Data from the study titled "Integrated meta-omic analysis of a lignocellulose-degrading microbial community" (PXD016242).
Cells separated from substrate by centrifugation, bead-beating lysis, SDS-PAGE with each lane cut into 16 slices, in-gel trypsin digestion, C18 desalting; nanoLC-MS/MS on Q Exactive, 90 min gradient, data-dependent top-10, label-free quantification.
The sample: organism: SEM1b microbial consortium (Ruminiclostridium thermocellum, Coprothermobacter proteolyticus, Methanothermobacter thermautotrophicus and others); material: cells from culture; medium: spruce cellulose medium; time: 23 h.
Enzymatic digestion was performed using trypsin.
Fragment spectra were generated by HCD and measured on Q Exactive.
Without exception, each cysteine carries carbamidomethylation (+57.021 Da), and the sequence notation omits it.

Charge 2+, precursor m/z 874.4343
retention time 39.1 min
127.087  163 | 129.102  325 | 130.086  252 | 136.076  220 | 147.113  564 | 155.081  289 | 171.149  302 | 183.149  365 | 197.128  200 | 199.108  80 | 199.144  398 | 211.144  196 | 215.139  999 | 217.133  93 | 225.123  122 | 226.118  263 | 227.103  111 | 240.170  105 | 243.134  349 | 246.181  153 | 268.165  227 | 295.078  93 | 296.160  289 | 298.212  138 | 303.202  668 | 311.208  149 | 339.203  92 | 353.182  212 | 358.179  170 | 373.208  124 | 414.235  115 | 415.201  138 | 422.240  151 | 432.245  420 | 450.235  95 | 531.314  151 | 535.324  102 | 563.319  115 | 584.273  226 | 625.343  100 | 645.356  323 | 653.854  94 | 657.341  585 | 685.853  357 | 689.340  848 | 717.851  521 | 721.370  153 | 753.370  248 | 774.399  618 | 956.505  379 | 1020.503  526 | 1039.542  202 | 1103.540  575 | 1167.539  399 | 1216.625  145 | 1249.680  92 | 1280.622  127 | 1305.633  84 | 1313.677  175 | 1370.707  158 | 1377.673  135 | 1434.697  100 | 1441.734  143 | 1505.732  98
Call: EIAGPLM[+15.9949]M[+15.9949]VENVEGVK
How sure: 99%
Modified residues: oxidation on M7 and oxidation on M8
Molecular formula: C74H126N18O26S2
Theoretical neutral mass: 1746.8532 Da
Share of listed intensity explained: 83%
Backbone bonds with an ion: 13 of 15
Measured neutral mass: 1746.854 Da
Stretches of unproven order: E1-I2, M8-V9
Matched peaks:
127.087  163 [int GP-CO] | 129.102  325 [y1-H2O] | 130.086  252 [y1-NH3] | 136.076  220 [?] | 147.113  564 [y1] | 155.081  289 [int GP] | 171.149  302 [?] | 183.149  365 [int PL-CO] | 197.128  200 [?] | 199.108  80 [?] | 199.144  398 [?] | 211.144  196 [int PL] | 215.139  999 [a2] | 217.133  93 [?] | 225.123  122 [b2-H2O] | 226.118  263 [int AGP] | 227.103  111 [?] | 240.170  105 [?] | 243.134  349 [b2] | 246.181  153 [y2] | 268.165  227 [int GPL] | 295.078  93 [int M[+15.9949]M[+15.9949]] | 296.160  289 [b3-H2O] | 298.212  138 [?] | 303.202  668 [y3] | 311.208  149 [?] | 339.203  92 [int IAGP] | 353.182  212 [b4-H2O] | 358.179  170 [int PLM[+15.9949]] | 373.208  124 [?] | 414.235  115 [y4-H2O] | 415.201  138 [int GPLM[+15.9949]] | 422.240  151 [?] | 432.245  420 [y4] | 450.235  95 [b5-H2O] | 531.314  151 [y5] | 535.324  102 [?] | 563.319  115 [b6-H2O] | 584.273  226 [y10(2+)] | 625.343  100 [?] | 645.356  323 [y6] | 653.854  94 [?] | 657.341  585 [y12-CH4SO(2+)] | 685.853  357 [y13-CH4SO(2+)] | 689.340  848 [y12(2+)] | 717.851  521 [y13(2+)] | 721.370  153 [y14-CH4SO(2+)] | 753.370  248 [y14(2+)] | 774.399  618 [y7] | 956.505  379 [y9-CH4SO] | 1020.503  526 [y9] | 1039.542  202 [?] | 1103.540  575 [y10-CH4SO] | 1167.539  399 [y10] | 1216.625  145 [y11-CH4SO] | 1249.680  92 [?] | 1280.622  127 [y11] | 1305.633  84 [?] | 1313.677  175 [y12-CH4SO] | 1370.707  158 [y13-CH4SO] | 1377.673  135 [y12] | 1434.697  100 [y13] | 1441.734  143 [y14-CH4SO] | 1505.732  98 [y14]